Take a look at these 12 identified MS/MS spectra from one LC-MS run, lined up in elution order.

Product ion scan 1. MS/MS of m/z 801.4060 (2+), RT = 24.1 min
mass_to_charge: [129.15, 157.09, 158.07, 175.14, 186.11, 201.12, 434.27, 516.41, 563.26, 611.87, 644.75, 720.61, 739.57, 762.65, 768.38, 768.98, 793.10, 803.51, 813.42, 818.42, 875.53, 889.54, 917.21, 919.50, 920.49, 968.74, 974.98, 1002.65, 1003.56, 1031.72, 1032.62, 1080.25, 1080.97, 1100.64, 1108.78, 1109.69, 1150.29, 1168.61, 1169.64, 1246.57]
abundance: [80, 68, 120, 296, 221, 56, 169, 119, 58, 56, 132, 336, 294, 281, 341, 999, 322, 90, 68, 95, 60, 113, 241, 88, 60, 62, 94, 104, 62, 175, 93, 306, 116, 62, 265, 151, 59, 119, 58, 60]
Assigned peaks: 175.14 y1, 434.27 y4, 563.26 y5, 875.53 y8, 1031.72 y9, 516.41 y9++, 644.75 y11++, 968.74 b8, 1168.61 b10, 158.07 y1-NH3, 1032.62 y9 M+1, 1169.64 b10 M+1
Top hit: ALEQERLQAECGVR 0.99
Mods: none | Calculated monoisotopic mass: 1600.7991 Da | Bond coverage: 7 of 13 | Order not fixed by the main ion series: A1-E3, Q4-E5, L7-Q8, C11-V13

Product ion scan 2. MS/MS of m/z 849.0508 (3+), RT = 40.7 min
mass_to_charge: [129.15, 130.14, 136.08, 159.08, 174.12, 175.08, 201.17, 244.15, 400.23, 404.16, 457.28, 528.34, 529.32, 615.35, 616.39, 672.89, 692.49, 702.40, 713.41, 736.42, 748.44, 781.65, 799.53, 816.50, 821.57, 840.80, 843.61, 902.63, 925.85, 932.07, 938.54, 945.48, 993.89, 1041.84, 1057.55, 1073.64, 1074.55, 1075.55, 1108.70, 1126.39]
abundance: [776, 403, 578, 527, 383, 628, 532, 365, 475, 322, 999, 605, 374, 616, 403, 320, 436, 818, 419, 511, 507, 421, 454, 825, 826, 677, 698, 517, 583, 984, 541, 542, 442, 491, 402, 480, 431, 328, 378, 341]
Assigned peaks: 175.08 y1, 400.23 y4, 457.28 y5, 528.34 y6, 615.35 y7, 702.40 y8, 816.50 y9, 945.48 y10, 1074.55 y11, 736.42 b13++, 1073.64 b20++, 1075.55 y11 M+1
Top hit: SKFSFLASDTEEEEENSSAGPGAR 0.90
Mods: none | Calculated monoisotopic mass: 2544.1252 Da | Bond coverage: 9 of 23 | Order not fixed by the main ion series: S1-E13, P21-A23

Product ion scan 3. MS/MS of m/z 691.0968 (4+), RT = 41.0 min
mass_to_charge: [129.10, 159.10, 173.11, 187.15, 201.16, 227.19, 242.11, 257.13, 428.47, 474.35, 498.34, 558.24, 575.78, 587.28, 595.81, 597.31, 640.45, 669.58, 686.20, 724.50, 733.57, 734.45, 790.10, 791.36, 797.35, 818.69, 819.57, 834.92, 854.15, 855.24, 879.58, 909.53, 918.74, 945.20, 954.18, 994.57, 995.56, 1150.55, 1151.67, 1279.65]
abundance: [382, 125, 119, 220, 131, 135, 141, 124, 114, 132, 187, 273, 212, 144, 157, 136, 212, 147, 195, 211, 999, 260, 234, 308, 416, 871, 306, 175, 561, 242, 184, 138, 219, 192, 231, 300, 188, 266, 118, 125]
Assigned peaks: 474.35 y4, 587.28 y5, 879.58 y7, 994.57 y8, 1150.55 y10, 575.78 y10++, 1279.65 y11, 733.57 y13++, 790.10 y14++, 818.69 y15++, 854.15 y16++, 918.74 y17++, 954.18 y18++, 242.11 b2, 498.34 b4, 724.50 b6, 428.47 b7++, 834.92 b16++, 129.10 y1-H2O, 257.13 y2-H2O, 945.20 y18-H2O++, 797.35 b15-H2O++, 909.53 b8-NH3 or y17-H2O++, 995.56 y8 M+1, 1151.67 y10 M+1
Top hit: LKQQPEMAEAGLGEEGVDYELAQKK 0.99
Mods: none | Calculated monoisotopic mass: 2760.3640 Da | Bond coverage: 16 of 24 | Order not fixed by the main ion series: L1-K2, P5-E6, G13-E14, Y19-E20, A22-K25

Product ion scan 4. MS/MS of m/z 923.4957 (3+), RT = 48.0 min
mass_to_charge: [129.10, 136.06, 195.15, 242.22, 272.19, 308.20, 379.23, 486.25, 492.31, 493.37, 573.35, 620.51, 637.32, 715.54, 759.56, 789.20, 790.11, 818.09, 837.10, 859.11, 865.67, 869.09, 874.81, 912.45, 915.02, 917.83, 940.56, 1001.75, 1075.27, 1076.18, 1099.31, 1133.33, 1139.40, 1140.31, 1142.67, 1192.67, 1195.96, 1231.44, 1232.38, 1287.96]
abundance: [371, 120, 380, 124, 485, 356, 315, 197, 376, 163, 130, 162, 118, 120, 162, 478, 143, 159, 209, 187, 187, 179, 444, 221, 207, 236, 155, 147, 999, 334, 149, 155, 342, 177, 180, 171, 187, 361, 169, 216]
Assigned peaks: 486.25 y5, 573.35 y6, 789.20 y15++, 1075.27 y21++, 1139.40 y22++, 1195.96 y23++, 1231.44 y24++, 1287.96 y25++, 859.11 y25+++, 195.15 b2, 308.20 b3, 379.23 b4, 492.31 b5, 620.51 b6, 1192.67 b12, 818.09 b24+++, 837.10 b25+++, 1133.33 b22-H2O++, 874.81 b26+++ or y17++, 917.83 precursor-H2O+++, 493.37 b5 M+1
Top hit: GHLALKPFGVGDGPPRPLKEESPAGLE 0.90
Mods: none | Calculated monoisotopic mass: 2767.4657 Da | Bond coverage: 10 of 26 | Order not fixed by the main ion series: G1-H2, P7-D12, G13-E21, P23-A24, L26-E27

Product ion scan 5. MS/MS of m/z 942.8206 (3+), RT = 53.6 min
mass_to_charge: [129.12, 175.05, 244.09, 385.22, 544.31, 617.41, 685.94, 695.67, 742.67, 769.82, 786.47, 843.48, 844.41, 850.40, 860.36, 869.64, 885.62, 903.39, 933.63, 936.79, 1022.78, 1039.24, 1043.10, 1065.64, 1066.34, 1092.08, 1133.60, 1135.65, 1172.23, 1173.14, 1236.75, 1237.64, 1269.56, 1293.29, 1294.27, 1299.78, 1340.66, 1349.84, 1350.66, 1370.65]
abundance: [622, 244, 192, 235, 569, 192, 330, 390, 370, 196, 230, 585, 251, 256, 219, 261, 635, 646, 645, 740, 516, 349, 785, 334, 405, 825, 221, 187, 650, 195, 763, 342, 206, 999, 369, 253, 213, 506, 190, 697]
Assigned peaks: 175.05 y1, 786.47 y6, 843.48 y7, 1172.23 y21++, 1236.75 y22++, 1293.29 y23++, 1349.84 y24++, 769.82 b13++, 885.62 b16++, 1340.66 y24-H2O++, 936.79 precursor-H2O+++, 844.41 y7 M+1
Top hit: KLLEGEETRFSTFSGSITGPLYTHR 0.90
Mods: none | Calculated monoisotopic mass: 2825.4348 Da | Bond coverage: 9 of 24 | Order not fixed by the main ion series: G5-F13, S14-S16, I17-T18, P20-H24

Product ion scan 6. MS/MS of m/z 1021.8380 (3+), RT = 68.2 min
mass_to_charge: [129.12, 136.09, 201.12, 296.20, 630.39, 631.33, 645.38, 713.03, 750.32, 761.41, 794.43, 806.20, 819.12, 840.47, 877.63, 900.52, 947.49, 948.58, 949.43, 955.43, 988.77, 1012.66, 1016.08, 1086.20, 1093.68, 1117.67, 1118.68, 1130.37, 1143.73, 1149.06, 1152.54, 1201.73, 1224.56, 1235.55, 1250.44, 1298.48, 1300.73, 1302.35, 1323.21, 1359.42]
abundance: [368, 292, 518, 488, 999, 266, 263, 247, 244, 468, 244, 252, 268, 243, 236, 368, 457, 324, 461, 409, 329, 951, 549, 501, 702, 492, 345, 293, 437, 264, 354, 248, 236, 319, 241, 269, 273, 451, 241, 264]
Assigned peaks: 630.39 y5, 761.41 y6, 947.49 y7, 1117.67 y9, 794.43 y13++, 988.77 y17++, 1093.68 y19++, 1302.35 y23++, 955.43 y25+++, 201.12 b2, 750.32 b7, 1152.54 b21++, 129.12 y1-H2O, 296.20 b3-H2O, 645.38 b6-H2O, 1149.06 y20-NH3++ or y20-H2O++, 1016.08 precursor-H2O+++, 631.33 y5 M+1, 948.58 y7 M+1, 1118.68 y9 M+1
Top hit: VTLFSDSKPLGSEDIDNQGLWMPKEEK 0.90
Mods: none | Calculated monoisotopic mass: 3062.4907 Da | Bond coverage: 10 of 26 | Order not fixed by the main ion series: V1-T2, L3-F4, S5-S7, P9-L10, G11-D14, I15-Q18, G19-L20, P23-K27

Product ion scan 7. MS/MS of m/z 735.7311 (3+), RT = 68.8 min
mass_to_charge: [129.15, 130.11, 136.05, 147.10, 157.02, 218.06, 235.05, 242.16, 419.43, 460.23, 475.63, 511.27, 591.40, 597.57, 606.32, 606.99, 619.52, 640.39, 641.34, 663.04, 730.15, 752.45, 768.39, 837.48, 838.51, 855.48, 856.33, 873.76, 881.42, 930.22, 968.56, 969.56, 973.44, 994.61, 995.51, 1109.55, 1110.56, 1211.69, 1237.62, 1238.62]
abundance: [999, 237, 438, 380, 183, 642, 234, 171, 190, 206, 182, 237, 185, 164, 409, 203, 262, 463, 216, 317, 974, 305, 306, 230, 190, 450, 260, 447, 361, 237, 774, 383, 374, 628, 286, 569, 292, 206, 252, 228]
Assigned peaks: 147.10 y1, 218.06 y2, 460.23 y4, 752.45 y6, 881.42 y7, 1109.55 y9, 1237.62 y10, 619.52 y10++, 511.27 b4, 640.39 b5, 768.39 b6, 855.48 b7, 968.56 b8, 1211.69 b10, 606.32 b10++, 663.04 b11++, 873.76 b14++, 930.22 b15++, 837.48 b7-H2O, 419.43 b7-H2O++, 129.15 a1 or y1-H2O, 597.57 b10-H2O++ or y15-H2O+++, 994.61 y8 or b16++, 136.05 immonium Y, 641.34 b5 M+1, 856.33 b7 M+1, 969.56 b8 M+1, 1110.56 y9 M+1, 1238.62 y10 M+1
Top hit: RQLLEQSLKDLEYELEAK 0.99
Mods: none | Calculated monoisotopic mass: 2204.1689 Da | Bond coverage: 13 of 17 | Order not fixed by the main ion series: R1-L4, Y13-E14

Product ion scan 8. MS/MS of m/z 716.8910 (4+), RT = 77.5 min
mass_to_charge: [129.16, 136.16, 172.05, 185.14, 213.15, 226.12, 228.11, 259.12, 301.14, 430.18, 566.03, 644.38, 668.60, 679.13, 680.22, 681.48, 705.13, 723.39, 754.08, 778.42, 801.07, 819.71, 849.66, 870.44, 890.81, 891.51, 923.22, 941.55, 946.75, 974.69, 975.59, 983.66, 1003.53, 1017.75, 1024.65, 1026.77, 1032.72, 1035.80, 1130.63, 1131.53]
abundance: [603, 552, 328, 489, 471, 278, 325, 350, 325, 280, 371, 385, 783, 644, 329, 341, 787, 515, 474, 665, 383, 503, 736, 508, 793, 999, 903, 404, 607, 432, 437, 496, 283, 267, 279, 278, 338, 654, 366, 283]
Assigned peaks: 644.38 y6, 870.44 y8, 941.55 y9, 705.13 y13++, 849.66 y16++, 923.22 y17++, 1035.80 y19++, 723.39 y20+++, 301.14 b4, 129.16 y1-H2O, 1026.77 y19-H2O++, 1003.53 b11-NH3, 172.05 a3
Top hit: AAGTLLNGPPQFSTTPEIKAPEPLSSLK 0.90
Mods: none | Calculated monoisotopic mass: 2863.5331 Da | Bond coverage: 9 of 27 | Order not fixed by the main ion series: A1-T4, L5-G8, P10-Q11, S13-T15, P16-K19, P21-E22, P23-K28

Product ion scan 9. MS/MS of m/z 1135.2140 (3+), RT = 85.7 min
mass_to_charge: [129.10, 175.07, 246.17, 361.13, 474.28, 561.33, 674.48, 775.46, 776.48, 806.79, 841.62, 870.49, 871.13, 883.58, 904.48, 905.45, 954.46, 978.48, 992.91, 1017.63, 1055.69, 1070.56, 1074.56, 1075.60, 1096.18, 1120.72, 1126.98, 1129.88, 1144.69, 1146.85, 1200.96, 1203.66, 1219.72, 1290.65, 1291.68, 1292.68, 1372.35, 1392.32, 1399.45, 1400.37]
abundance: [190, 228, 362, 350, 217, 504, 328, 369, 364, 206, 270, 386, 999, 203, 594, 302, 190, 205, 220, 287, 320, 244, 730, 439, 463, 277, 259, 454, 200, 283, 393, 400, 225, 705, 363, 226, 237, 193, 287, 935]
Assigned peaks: 175.07 y1, 246.17 y2, 361.13 y3, 474.28 y4, 561.33 y5, 674.48 y6, 775.46 y7, 904.48 y8, 1017.63 y9, 1074.56 y10, 1203.66 y11, 1290.65 y12, 1070.56 b11, 806.79 b16++, 841.62 b17-H2O++, 992.91 y28+++ or b20-NH3++, 905.45 y8 M+1, 1075.60 y10 M+1, 1291.68 y12 M+1
Top hit: GSINGYHVNGAINDAESVDSLSEGLETLSIDAR 0.90
Mods: none | Calculated monoisotopic mass: 3402.6175 Da | Bond coverage: 14 of 32 | Order not fixed by the main ion series: G1-A11, I12-E16, S17-L21

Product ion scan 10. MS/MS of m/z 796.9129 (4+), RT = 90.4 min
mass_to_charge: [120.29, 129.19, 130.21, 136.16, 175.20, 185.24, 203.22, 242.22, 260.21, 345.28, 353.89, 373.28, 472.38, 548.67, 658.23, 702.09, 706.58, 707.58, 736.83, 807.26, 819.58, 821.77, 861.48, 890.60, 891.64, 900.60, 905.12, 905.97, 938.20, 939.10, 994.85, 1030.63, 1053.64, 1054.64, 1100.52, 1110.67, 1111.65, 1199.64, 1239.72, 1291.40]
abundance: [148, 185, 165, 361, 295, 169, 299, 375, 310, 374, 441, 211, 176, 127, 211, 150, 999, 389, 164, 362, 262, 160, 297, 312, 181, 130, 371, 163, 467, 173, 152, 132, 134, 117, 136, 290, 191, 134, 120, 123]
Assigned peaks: 175.20 y1, 345.28 y3, 861.48 y16++, 260.21 b3, 373.28 b4, 706.58 b7, 353.89 b7++, 819.58 b8, 242.22 b3-H2O, 938.20 y26+++ or y18++, 136.16 immonium Y, 707.58 b7 M+1
Top hit: SGDIPVHLETMEPGAMYCVKAQALVKAIGR 0.90; else TTGIVMDSGDGVTHTVPIYEGYALPHAILR picked at isotope +1 0.05
Mods: none | Calculated monoisotopic mass: 3183.6243 Da | Bond coverage: 7 of 29 | Order not fixed by the main ion series: S1-D3, P5-H7, E9-G14, A15-A27, I28-G29

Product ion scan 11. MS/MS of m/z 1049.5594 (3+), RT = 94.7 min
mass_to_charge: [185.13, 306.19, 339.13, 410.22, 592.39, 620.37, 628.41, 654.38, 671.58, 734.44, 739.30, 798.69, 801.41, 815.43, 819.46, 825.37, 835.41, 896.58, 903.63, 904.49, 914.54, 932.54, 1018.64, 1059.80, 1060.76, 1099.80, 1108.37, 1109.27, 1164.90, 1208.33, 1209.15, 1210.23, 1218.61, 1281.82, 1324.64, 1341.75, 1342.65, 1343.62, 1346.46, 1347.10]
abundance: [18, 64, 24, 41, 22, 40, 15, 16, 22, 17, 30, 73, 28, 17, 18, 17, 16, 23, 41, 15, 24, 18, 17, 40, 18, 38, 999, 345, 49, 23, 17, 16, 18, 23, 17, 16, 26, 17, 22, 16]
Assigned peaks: 306.19 y2, 798.69 y15++, 903.63 y17++, 1059.80 y20++, 1108.37 y21++, 739.30 y21+++, 1164.90 y22++, 1208.33 y23++, 1281.82 y24++, 1346.46 y25++, 410.22 b8++, 671.58 b13++, 339.13 b4-H2O, 801.41 b8-H2O, 914.54 b9-H2O
Top hit: VLGSVEFSLPPSQPLPAGTSPIHTSLLDMR 0.90
Mods: none | Calculated monoisotopic mass: 3145.6482 Da | Bond coverage: 9 of 29 | Order not fixed by the main ion series: V1-V5, P11-Q13, P14-L15, P16-D28, M29-R30

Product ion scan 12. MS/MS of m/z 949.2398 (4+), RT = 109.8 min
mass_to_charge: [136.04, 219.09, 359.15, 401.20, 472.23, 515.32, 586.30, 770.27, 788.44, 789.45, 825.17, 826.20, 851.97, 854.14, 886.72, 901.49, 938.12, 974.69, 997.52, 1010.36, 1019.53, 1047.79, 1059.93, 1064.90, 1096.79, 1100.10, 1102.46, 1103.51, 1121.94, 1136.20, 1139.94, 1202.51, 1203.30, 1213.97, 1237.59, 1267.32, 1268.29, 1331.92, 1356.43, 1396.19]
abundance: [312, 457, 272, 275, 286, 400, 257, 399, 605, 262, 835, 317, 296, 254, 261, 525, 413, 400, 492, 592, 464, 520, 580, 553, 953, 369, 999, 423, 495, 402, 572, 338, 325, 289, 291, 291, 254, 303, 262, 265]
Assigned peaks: 515.32 y4, 586.30 y5, 901.49 y8, 1064.90 y19++, 1202.51 y21++, 1267.32 y22++, 1331.92 y23++, 1396.19 y24++, 1059.93 y28+++, 1102.46 y29+++, 1139.94 y30+++, 219.09 b2, 401.20 y3-NH3, 359.15 b4-H2O, 472.23 b5-H2O, 788.44 y7 or b8, 136.04 immonium Y
Top hit: FAASIQGLSEQEEYLCVQIKELEANVLTTAPDRK 0.90
Mods: none | Calculated monoisotopic mass: 3792.9244 Da | Bond coverage: 12 of 33 | Order not fixed by the main ion series: F1-A2, A3-S4, G7-E10, Y14-L15, C16-V26, L27-T29, P31-K34

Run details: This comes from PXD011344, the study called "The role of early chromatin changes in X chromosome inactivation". The sample originates from Mus musculus. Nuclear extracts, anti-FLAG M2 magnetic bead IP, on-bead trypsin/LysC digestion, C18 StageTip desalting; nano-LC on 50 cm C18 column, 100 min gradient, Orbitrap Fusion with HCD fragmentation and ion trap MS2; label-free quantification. Experimental condition: strain: TX1072 female embryonic stem cell line or derived clone; material: embryonic stem cell nuclear extract; extract: anti-FLAG immunoprecipitation, on-bead digest. The proteins had been digested by trypsin. Instrument used: Orbitrap Fusion. Fragmentation used: HCD. MS2 resolution: low (0.5 m/z tolerance).